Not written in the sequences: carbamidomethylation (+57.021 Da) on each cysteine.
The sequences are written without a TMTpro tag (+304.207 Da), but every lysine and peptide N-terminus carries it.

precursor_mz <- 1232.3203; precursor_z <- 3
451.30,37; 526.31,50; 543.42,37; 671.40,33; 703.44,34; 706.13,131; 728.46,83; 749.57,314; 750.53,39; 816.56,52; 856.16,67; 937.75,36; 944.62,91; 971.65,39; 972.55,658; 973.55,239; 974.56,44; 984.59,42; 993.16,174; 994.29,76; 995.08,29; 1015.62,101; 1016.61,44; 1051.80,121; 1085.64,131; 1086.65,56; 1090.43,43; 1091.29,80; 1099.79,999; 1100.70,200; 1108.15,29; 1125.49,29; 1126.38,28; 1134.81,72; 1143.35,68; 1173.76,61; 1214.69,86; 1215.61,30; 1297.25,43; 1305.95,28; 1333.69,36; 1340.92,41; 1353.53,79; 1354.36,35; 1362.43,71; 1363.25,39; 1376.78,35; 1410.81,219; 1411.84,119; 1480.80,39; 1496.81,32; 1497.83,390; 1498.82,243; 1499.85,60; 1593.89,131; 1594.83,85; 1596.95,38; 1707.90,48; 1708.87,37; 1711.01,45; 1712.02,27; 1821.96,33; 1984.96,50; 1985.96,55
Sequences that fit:
1) VVAELQAGTCFINNYNVSPVELPFGGYK [very high, 99%]
Monoisotopic mass: 3693.9362 Da
Error: +0.8 ppm
Share of listed intensity explained: 82%
Bonds covered: 19 of 27
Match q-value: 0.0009
Source protein: 4-trimethylaminobutyraldehyde dehydrogenase (ALDH9A1, P49189)
Precursor neutral mass: 3693.939 Da
Peak identities: 451.30 -> y1 | 543.42 -> y7^2 | 671.40 -> y3 | 703.44 -> b4 | 706.13 -> y10^2 | 728.46 -> y4 | 749.57 -> y11^2 | 816.56 -> b5 | 856.16 -> y13^2 | 937.75 -> y14^2 | 944.62 -> b6 | 972.55 -> y6 | 973.55 -> y6+i | 993.16 -> b15^2 | 1015.62 -> b7 | 1016.61 -> b7+i | 1051.80 -> y16^2 | 1085.64 -> y7 | 1086.65 -> y7+i | 1099.79 -> b17^2 | 1108.15 -> y17^2 | 1143.35 -> b18^2 | 1173.76 -> b9 | 1214.69 -> y8 | 1215.61 -> y8+i | 1333.69 -> b10 | 1340.92 -> y21^2 | 1362.43 -> b22^2 | 1410.81 -> y10 | 1411.84 -> y10+i | 1496.81 -> y24^2 | 1497.83 -> y11 | 1498.82 -> y11+i | 1593.89 -> b12 | 1594.83 -> b12+i | 1707.90 -> b13 | 1708.87 -> b13+i | 1711.01 -> y13 | 1712.02 -> y13+i | 1821.96 -> b14 | 1984.96 -> b15 | 1985.96 -> b15+i

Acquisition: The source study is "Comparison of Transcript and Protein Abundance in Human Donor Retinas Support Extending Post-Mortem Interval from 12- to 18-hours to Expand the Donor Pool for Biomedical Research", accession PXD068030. The sample was prepared from Homo sapiens. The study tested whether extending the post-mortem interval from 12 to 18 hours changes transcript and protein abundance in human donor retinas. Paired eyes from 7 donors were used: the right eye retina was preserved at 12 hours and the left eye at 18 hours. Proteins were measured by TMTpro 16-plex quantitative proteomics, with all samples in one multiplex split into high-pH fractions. Conditions of this sample: material: retina (macular punch inferior to fovea); mixed in multiplex: post-mortem interval 12 h and 18 h, 7 donors; fraction: high pH fraction 33% acetonitrile. Digest: trypsin. Acquired on Orbitrap Eclipse with CID. Fragment masses are of low resolution, good to about 0.5 m/z.